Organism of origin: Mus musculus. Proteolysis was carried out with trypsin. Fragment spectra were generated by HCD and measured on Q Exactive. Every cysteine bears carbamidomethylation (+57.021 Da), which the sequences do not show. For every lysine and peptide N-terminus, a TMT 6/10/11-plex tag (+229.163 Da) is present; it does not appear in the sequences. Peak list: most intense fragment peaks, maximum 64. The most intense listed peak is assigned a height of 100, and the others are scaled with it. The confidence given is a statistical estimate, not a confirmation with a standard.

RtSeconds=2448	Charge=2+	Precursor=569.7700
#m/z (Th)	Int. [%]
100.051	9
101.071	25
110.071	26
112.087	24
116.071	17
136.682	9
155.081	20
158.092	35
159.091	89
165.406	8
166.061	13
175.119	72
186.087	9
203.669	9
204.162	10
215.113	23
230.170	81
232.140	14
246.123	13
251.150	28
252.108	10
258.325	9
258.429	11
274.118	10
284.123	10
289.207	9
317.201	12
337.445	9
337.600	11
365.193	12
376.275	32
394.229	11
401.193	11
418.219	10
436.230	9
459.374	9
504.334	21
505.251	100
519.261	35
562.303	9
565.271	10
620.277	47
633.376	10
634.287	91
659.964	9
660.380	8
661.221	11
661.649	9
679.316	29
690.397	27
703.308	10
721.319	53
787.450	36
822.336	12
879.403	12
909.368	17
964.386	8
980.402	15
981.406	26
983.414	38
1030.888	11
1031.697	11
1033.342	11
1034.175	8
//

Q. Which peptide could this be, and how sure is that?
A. SSDDSWGR (confidence 0.99)

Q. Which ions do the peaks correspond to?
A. y1+ = 175.119, y2+ = 232.140, y3+ = 418.219, y4+ = 505.251, y5+ = 620.277, y7+ = 822.336, b1+ = 317.201, b3+ = 519.261, b4+ = 634.287, b5+ = 721.319, y1-NH3+ = 158.092, y2-NH3+ = 215.113, y3-NH3+ = 401.193, b5-H2O+ = 703.308, a1+ = 289.207, SW-CO internal = 246.123, SW internal = 274.118, Imm-R-NH3 = 112.087, Imm-W = 159.091, whole tag = 230.170

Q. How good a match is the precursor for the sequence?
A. The m/z calculates to 569.7700, so the error is +0.1 ppm.

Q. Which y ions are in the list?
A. y1, y2, y3, y4, y5 and y7.